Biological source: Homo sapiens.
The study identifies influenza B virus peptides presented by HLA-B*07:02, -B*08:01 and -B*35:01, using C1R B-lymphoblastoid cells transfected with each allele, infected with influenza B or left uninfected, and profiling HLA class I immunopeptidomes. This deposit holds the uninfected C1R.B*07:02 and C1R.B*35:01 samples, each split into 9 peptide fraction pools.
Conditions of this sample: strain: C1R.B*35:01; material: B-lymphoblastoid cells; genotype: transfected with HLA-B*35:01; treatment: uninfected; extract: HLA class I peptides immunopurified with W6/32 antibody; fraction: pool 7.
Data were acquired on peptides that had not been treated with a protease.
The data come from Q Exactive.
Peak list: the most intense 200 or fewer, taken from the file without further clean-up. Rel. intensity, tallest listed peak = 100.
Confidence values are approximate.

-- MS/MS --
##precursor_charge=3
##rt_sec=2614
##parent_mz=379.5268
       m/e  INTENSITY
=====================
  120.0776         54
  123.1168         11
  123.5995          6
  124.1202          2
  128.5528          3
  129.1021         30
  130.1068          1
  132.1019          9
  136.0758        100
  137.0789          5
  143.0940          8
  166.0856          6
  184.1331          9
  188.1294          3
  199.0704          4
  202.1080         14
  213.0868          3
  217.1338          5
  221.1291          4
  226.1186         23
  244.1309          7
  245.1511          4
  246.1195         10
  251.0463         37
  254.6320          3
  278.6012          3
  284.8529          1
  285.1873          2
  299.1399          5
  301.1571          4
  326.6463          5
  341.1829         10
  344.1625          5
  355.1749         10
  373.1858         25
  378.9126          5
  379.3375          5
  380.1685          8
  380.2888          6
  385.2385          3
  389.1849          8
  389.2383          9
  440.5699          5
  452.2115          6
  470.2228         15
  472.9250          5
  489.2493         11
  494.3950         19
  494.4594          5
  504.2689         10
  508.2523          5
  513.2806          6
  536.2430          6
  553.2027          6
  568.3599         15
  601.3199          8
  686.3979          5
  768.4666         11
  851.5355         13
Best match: FPQYPDKEL
ID confidence: firm
Elemental formula: C54H77N11O16
Monoisotopic mass: 1135.5550 Da
Mass error: +3.2 ppm
Matched intensity: 35%
Cleavages seen: 5 of 8
Annotated peaks:
ion	m/z
y1	132.1019
imm Y	136.0758
imm Y+i	137.0789
a2	217.1338
int. PDK	341.1829
b3-18	355.1749
b3	373.1858
y3	389.2383
int. PDKE	470.2228
y4	504.2689
a4	508.2523
b4	536.2430
y5	601.3199